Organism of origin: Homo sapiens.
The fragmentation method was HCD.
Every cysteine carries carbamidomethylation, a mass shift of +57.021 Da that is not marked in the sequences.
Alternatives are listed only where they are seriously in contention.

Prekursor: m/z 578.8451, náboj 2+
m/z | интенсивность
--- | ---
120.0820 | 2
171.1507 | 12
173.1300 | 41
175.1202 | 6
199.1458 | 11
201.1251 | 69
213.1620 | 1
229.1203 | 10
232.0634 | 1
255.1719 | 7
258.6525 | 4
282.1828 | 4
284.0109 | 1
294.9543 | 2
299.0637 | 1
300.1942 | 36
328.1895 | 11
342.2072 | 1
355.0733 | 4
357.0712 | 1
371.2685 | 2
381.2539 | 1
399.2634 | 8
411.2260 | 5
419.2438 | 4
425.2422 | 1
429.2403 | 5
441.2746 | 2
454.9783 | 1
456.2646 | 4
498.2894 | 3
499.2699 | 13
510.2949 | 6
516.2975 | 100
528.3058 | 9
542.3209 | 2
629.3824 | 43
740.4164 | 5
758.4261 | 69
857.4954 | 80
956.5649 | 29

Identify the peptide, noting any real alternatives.
* SLVVEIPPFR (secure)

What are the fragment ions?
y1: 175.1202
y3: 419.2438
y4: 516.2975
y5: 629.3824
y6: 758.4261
y7: 857.4954
y8: 956.5649
b2: 201.1251
b3: 300.1942
b4: 399.2634
b5: 528.3058
y4-H2O: 498.2894
y4-NH3: 499.2699
y6-H2O: 740.4164
b3-H2O: 282.1828
b4-H2O: 381.2539
b5-H2O: 510.2949
a2: 173.1300
a4: 371.2685
int VV-CO: 171.1507
int VV: 199.1458
int LV: 213.1620
int VE: 229.1203
int VVE: 328.1895
int VEI: 342.2072
int LVVE: 441.2746
Imm-F: 120.0820

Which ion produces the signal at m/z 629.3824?
The annotation at m/z 629.3824 is y5, which stands for the last 5 residues (IPPFR), charge 1+.